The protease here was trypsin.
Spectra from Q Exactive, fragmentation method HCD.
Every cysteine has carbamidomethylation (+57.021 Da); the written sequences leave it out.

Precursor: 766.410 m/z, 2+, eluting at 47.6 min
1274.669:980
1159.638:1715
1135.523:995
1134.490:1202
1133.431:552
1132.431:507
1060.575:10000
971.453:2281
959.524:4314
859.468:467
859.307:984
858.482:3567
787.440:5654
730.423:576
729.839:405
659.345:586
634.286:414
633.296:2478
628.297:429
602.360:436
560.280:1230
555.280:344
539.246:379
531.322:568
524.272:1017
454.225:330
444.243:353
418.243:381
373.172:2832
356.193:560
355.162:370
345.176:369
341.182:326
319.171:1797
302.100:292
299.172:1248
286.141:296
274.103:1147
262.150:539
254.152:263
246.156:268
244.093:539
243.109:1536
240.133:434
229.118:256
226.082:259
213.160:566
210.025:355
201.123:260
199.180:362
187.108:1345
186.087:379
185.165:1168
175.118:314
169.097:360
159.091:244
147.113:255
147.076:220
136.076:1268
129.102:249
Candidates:
- VSADVTTAGQALVSGR (99%)
Modified residues: none; Molecular formula: C63H110N20O24; Theoretical neutral mass: 1530.8002 Da; Explained intensity: 63%; Observed mass: 1530.805 Da
Labelled peaks:
1274.669:980 (y13)
1159.638:1715 (y12)
1135.523:995 (n/a)
1134.490:1202 (n/a)
1133.431:552 (n/a)
1132.431:507 (n/a)
1060.575:10000 (y11)
971.453:2281 (n/a)
959.524:4314 (y10)
859.468:467 (n/a)
859.307:984 (n/a)
858.482:3567 (y9)
787.440:5654 (y8)
730.423:576 (y7)
729.839:405 (n/a)
659.345:586 (n/a)
634.286:414 (n/a)
633.296:2478 (n/a)
628.297:429 (n/a)
602.360:436 (y6)
560.280:1230 (n/a)
555.280:344 (b6-H2O)
539.246:379 (n/a)
531.322:568 (y5)
524.272:1017 (n/a)
454.225:330 (b5-H2O)
444.243:353 (n/a)
418.243:381 (y4)
373.172:2832 (b4)
356.193:560 (n/a)
355.162:370 (b4-H2O)
345.176:369 (a4)
341.182:326 (n/a)
319.171:1797 (y3)
302.100:292 (n/a)
299.172:1248 (n/a)
286.141:296 (int ADV)
274.103:1147 (int SAD)
262.150:539 (n/a)
254.152:263 (n/a)
246.156:268 (n/a)
244.093:539 (n/a)
243.109:1536 (n/a)
240.133:434 (b3-H2O)
229.118:256 (n/a)
226.082:259 (n/a)
213.160:566 (int LV)
210.025:355 (n/a)
201.123:260 (int VT)
199.180:362 (n/a)
187.108:1345 (b2)
186.087:379 (int GQ)
185.165:1168 (int LV-CO)
175.118:314 (y1)
169.097:360 (b2-H2O)
159.091:244 (n/a)
147.113:255 (n/a)
147.076:220 (n/a)
136.076:1268 (n/a)
129.102:249 (n/a)